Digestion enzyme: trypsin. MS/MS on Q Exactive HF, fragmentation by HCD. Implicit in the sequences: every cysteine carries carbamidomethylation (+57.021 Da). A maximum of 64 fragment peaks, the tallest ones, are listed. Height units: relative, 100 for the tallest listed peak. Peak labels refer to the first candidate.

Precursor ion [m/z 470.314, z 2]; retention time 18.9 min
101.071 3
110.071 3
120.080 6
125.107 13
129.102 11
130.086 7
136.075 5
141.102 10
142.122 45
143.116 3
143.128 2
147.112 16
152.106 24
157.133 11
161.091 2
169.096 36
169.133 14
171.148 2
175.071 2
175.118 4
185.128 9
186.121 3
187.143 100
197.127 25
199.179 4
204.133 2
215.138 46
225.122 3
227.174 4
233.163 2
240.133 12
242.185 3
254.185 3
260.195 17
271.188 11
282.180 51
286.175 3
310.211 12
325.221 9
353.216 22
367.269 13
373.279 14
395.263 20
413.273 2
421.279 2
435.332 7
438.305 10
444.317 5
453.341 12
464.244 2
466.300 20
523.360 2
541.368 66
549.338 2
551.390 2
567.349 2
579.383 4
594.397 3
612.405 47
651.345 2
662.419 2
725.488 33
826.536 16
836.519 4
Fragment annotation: 129.10 is y1-H2O, 130.09 is y1-NH3, 141.10 is int AP-CO, 147.11 is y1, 157.13 is int IA-CO, 169.10 is int AP, 185.13 is int IA, 187.14 is a2, 197.13 is b2-H2O, 199.18 is int LL-CO, 215.14 is b2, 227.17 is int LL, 240.13 is int APA, 242.19 is y2-H2O, 260.20 is y2, 271.19 is y5++, 282.18 is int IAP, 286.18 is int TIA, 310.21 is b3-H2O, 353.22 is int IAPA, 373.28 is y3, 395.26 is int PALL, 444.32 is y4, 541.37 is y5, 549.34 is b6-H2O, 567.35 is b6, 612.41 is y6, 662.42 is b7-H2O, 725.49 is y7, 826.54 is y8
Proposed sequence: LTIAPALLK
Match probability: 99%
Modifications: none; Molecular formula: C45H82N10O11; Share of listed intensity explained: 73%; Bond coverage: 8 of 8; Precursor neutral mass: 938.613 Da; Residues the ladder does not order: none